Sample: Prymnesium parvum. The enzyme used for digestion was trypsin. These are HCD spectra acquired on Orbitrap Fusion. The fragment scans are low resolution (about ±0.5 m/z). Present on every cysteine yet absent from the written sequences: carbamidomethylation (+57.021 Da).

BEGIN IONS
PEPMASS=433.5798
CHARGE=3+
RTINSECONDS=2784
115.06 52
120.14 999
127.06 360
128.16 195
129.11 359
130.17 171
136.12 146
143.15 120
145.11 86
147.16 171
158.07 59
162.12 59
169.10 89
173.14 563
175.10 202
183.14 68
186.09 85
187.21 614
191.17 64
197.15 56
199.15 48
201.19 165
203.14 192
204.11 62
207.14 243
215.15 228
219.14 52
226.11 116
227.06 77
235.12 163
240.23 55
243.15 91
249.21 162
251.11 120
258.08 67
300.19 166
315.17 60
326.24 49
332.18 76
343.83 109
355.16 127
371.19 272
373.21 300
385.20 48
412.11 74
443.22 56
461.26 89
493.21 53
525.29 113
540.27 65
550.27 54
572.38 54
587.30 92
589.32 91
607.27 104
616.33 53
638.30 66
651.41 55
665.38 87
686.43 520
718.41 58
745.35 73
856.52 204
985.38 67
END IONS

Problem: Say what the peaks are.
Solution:
m/z 147.16: y1 +K
m/z 332.18: y3 +GK
m/z 461.26: y4 +E
m/z 589.32: y5 +Q
m/z 686.43: y6 +P
m/z 343.83: y6^2
m/z 856.52: y8 +GL
m/z 985.38: y9 +E
m/z 201.19: b2 +VT
m/z 129.11: y1-H2O
m/z 315.17: y3-NH3
m/z 572.38: y5-NH3
m/z 183.14: b2-H2O
m/z 173.14: a2

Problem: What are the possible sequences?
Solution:
1) VTLEGLPQEGKK - secure

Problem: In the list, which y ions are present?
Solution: y1, y3, y4, y5, y6, y8 and y9.